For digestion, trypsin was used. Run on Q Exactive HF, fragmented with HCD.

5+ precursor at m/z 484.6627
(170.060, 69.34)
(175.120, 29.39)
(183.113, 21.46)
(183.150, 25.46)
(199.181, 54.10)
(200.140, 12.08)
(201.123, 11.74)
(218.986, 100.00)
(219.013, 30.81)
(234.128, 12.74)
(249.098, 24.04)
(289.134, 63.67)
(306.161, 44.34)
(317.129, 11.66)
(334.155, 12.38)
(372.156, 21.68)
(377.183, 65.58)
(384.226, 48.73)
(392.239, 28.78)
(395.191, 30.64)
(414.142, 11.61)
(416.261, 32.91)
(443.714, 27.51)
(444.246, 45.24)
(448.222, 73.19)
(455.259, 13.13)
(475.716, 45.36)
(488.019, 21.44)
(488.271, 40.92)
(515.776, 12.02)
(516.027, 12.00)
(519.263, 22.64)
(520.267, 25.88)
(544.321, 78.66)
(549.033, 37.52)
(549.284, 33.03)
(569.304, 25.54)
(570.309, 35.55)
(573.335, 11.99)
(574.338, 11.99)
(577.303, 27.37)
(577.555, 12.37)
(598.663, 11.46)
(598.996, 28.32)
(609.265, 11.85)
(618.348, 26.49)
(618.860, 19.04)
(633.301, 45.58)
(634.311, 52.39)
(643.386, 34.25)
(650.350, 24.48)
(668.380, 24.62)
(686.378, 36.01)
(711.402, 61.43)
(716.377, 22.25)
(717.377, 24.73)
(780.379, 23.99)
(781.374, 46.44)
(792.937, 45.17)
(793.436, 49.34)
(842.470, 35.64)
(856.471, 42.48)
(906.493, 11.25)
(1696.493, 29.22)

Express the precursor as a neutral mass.
2418.277 Da, where the mass equals 5 times (m/z − 1.00728).

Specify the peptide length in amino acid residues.
Its length is 20 residues.

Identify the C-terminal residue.
Arginine (R).

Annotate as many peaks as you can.
175.120,y1 +R
416.261,y3 +QL
544.321,y4 +Q
643.386,y5 +V
618.348,y10²⁺
711.402,y12²⁺ +SV
792.937,y13²⁺ +Y
842.470,y14²⁺ +V
906.493,y15²⁺ +Q
650.350,y16³⁺ +H
199.181,a2
793.436,y13²⁺ 13C

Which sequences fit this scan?
LLDEHQVYSVGRLEHVQQLR
Conf.: almost certain, 99%
Other contenders: -